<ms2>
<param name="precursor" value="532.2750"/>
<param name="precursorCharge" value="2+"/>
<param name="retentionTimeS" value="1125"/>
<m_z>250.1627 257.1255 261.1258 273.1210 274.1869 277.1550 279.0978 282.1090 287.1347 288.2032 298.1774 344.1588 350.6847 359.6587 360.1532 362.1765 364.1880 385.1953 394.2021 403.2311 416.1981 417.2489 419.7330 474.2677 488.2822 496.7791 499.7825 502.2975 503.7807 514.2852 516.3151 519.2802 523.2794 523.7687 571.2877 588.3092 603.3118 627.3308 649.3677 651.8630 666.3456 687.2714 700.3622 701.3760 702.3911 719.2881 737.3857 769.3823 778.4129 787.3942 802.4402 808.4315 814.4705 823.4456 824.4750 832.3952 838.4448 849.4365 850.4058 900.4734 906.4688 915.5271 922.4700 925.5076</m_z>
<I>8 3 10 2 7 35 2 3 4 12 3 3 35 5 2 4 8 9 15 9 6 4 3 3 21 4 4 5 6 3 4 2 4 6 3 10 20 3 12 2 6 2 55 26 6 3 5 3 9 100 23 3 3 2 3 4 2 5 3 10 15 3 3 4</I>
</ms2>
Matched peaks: 277.1550 b2; 288.2032 y2; 298.1774 LSP internal; 350.6847 y6++; 364.1880 b3; 385.1953 y7-H2O++; 394.2021 y7++; 417.2489 y3; 488.2822 y4; 523.7687 precursor-NH3++; 603.3118 y5; 700.3622 y6; 769.3823 y7-H2O; 787.3942 y7; 900.4734 y8
Best candidate: YLSPDAELR - very strong
Chemical formula: C47H74N12O16; Backbone bonds with an ion: 7 of 8; From protein: Non-ribosomal peptide synthase (MXAN_4598, Q1D3K7); Residues: 1387-1395; Organism: Myxococcus xanthus; Observed mass: 1062.535 Da; Order taken from the database: L8-R9

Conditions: The sample under study is from Myxococcus xanthus DK 1622. The sample: strain: DK1622 background; material: cells. Cleaved with trypsin. Fragment spectra were generated by HCD and measured on Orbitrap Exploris 480.